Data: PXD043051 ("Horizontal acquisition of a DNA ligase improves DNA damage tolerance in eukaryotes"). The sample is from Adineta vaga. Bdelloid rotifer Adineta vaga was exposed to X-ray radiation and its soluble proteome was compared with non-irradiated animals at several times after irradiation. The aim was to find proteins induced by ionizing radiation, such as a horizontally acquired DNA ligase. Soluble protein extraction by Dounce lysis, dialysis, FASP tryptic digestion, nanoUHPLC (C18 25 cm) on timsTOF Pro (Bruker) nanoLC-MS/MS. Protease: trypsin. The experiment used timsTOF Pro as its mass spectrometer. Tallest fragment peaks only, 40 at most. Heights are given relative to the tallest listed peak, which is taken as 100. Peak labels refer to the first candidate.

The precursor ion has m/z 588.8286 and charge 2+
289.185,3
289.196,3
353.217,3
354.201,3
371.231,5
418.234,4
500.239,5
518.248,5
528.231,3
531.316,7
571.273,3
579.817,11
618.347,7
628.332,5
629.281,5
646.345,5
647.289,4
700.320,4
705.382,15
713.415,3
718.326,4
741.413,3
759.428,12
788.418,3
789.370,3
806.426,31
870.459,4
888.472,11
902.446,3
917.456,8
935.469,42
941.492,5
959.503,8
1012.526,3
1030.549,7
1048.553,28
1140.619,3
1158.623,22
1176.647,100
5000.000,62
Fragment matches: y3 +AAK at 289.185, y4 +E at 418.234, y5 +L at 531.316, y6 +S at 618.347, y7 +S at 705.382, y8 +T at 806.426, y9 +E at 935.469, y10 +L at 1048.553, b3 +KLE at 371.231, b6 +TSS at 646.345, b7 +L at 759.428, b8 +E at 888.472, b9 +A at 959.503, b10 +A at 1030.549, y8-H2O at 788.418, y9-H2O at 917.456, b3-H2O at 353.217, b3-NH3 at 354.201, b6-H2O at 628.332, b7-H2O at 741.413, b8-H2O at 870.459, b9-H2O at 941.492, b10-H2O at 1012.526, precursor-H2O++ at 579.817, precursor at 1176.647
Candidate: KLETSSLEAAK
Confidence in the match: 0.99
PTMs: none
Molecular formula: C50H89N13O19
Calculated monoisotopic mass: 1175.6398 Da
Cleavages seen: 10 of 10
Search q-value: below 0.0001
Precursor neutral mass: 1175.643 Da